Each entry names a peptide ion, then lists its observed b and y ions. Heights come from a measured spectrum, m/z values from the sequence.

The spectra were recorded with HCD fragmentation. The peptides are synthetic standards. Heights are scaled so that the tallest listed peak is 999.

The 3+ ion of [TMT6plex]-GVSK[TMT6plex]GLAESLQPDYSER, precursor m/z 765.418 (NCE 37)
175.119/470 [y1]
287.192/150 [b1]
304.162/40 [y2]
383.672/20 [y6^2]
386.260/150 [b2]
391.194/70 [y3]
415.779/50 [b4^2]
444.289/160 [b5^2]
473.292/70 [b3]
500.831/250 [b6^2]
536.350/190 [b7^2]
554.257/999 [y4]
600.871/410 [b8^2]
644.387/460 [b9^2]
669.284/50 [y5]
700.929/220 [b10^2]
764.959/330 [b11^2]
766.337/180 [y6]
830.550/10 [b4]
870.998/100 [b13^2]
887.571/20 [b5]
894.395/60 [y7]
954.997/30 [y15^2]
1007.479/40 [y8]
1060.567/50 [b16^2]
1094.511/70 [y9]
1200.735/30 [b8]
1223.554/30 [y10]
1294.591/20 [y11]

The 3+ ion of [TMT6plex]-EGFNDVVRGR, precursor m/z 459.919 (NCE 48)
175.119/559 [y1]
194.624/30 [y3^2]
232.140/549 [y2]
244.159/80 [y4^2]
293.693/480 [y5^2]
351.206/40 [y6^2]
359.213/549 [b1]
388.242/180 [y3]
408.228/30 [y7^2]
416.234/999 [b2]
481.762/10 [y8^2]
487.310/40 [y4]
510.273/50 [y9^2]
563.303/280 [b3]
586.378/30 [y5]
677.346/110 [b4]
792.373/140 [b5]
815.448/10 [y7]

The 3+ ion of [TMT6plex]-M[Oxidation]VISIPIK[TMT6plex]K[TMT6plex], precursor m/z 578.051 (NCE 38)
367.270/46 [y2^2]
376.276/221 [y1]
377.206/139 [b1]
423.812/12 [y3^2]
472.339/999 [y4^2]
476.274/81 [b2]
528.881/174 [y5^2]
572.397/244 [y6^2]
589.358/70 [b3]
628.939/221 [y7^2]
676.390/116 [b4]
678.473/267 [y8^2]
733.534/93 [y2]
846.618/35 [y3]
943.670/430 [y4]
1056.755/23 [y5]
1143.786/70 [y6]

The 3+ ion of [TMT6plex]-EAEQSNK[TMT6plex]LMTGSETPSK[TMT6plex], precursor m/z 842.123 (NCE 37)
359.213/353 [b1]
376.276/294 [y1]
430.250/235 [b2]
559.292/176 [b3]
560.361/999 [y3]
623.346/646 [b7^2]
661.408/353 [y4]
679.888/646 [b8^2]
687.351/118 [b4]
745.408/411 [b9^2]
790.451/118 [y5]
795.932/235 [b10^2]
818.971/118 [y11^2]
867.958/176 [b12^2]
877.483/118 [y6]
888.426/118 [b6]
932.480/353 [b13^2]
934.504/294 [y7]
983.004/176 [b14^2]
983.538/235 [y14^2]
1035.552/176 [y8]
1166.592/235 [y9]

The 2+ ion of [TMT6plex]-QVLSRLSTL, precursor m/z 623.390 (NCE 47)
132.102/100 [y1]
233.150/160 [y2]
320.182/20 [y3]
358.229/999 [b1]
407.261/180 [b5^2]
457.297/889 [b2]
463.803/20 [b6^2]
507.319/30 [b7^2]
557.843/30 [b8^2]
570.381/529 [b3]
589.367/50 [y5]
657.413/220 [b4]
676.399/100 [y6]
789.483/60 [y7]
888.551/70 [y8]

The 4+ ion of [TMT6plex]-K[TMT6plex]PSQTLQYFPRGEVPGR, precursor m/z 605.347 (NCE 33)
175.119/539 [y1]
294.218/999 [b1^2]
329.193/146 [y3]
342.744/34 [b2^2]
386.260/67 [b3^2]
428.262/191 [y4]
434.243/112 [y8^2]
450.289/213 [b4^2]
500.813/326 [b5^2]
507.778/56 [y9^2]
557.355/314 [b6^2]
587.428/191 [b1]
589.309/123 [y10^2]
602.354/157 [b11^3]
611.320/112 [y16^3]
614.326/191 [y6]
621.385/719 [b7^2]
653.339/135 [y11^2]
664.375/471 [b13^3]
697.398/258 [b14^3]
702.916/348 [b8^2]
709.881/135 [y12^2]
748.756/236 [b16^3]
760.404/157 [y13^2]
776.450/112 [b9^2]
824.434/101 [y14^2]
867.950/101 [y15^2]
916.476/629 [y16^2]
1045.594/45 [b14^2]

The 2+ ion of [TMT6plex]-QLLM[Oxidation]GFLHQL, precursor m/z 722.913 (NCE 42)
132.102/80 [y1]
260.160/120 [y2]
358.229/909 [b1]
397.219/340 [y3]
471.313/999 [b2]
510.303/40 [y4]
584.397/949 [b3]
714.393/20 [y6]
731.432/180 [b4]
788.454/440 [b5]
935.522/350 [b6]
1048.606/130 [b7]

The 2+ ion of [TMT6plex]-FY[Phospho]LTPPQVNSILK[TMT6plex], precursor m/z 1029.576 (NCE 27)
376.276/320 [y1]
377.239/80 [b1]
489.360/230 [y2]
602.444/30 [y3]
612.879/100 [y9^2]
620.268/100 [b2]
689.476/70 [y4]
733.352/230 [b3]
803.519/130 [y5]
834.400/889 [b4]
902.587/60 [y6]
931.453/50 [b5]
1127.699/100 [y8]
1156.564/60 [b7]
1224.751/999 [y9]
1255.633/70 [b8]
1325.799/150 [y10]
1369.675/40 [b9]
1438.883/40 [y11]
1681.913/40 [y12]
1682.876/80 [b12]

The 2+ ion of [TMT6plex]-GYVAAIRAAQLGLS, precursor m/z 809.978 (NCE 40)
106.050/10 [y1]
219.134/70 [y2]
276.155/10 [y3]
287.192/549 [b1]
389.239/20 [y4]
450.255/629 [b2]
480.795/230 [b7^2]
516.314/50 [b8^2]
517.298/10 [y5]
549.323/450 [b3]
551.832/80 [b9^2]
615.861/320 [b10^2]
620.361/599 [b4]
672.404/110 [b11^2]
691.398/999 [b5]
700.914/470 [b12^2]
757.456/130 [b13^2]
804.482/310 [b6]
815.473/70 [y8]
928.557/60 [y9]
960.583/10 [b7]
999.595/100 [y10]
1031.620/10 [b8]
1070.632/220 [y11]
1102.657/40 [b9]
1169.700/170 [y12]
1230.716/30 [b10]
1332.763/80 [y13]
1400.821/40 [b12]

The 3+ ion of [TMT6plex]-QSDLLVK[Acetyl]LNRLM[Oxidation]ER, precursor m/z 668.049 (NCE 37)
175.119/949 [y1]
304.162/140 [y2]
358.229/250 [b1]
445.261/60 [b2]
528.319/100 [b7^2]
560.288/999 [b3]
564.281/70 [y4]
673.372/979 [b4]
719.933/230 [b10^2]
721.929/210 [y11^2]
776.475/120 [b11^2]
786.456/899 [b5]
822.959/80 [y13^2]
849.992/50 [b12^2]
885.524/539 [b6]
914.514/140 [b13^2]
1055.630/130 [b7]
1168.714/40 [b8]
1282.757/50 [b9]

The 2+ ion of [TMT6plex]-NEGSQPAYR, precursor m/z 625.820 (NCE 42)
175.119/999 [y1]
344.213/237 [b1]
473.256/184 [b2]
506.272/315 [y4]
530.277/184 [b3]
634.331/145 [y5]
745.368/710 [b5]
778.384/381 [y7]
907.427/197 [y8]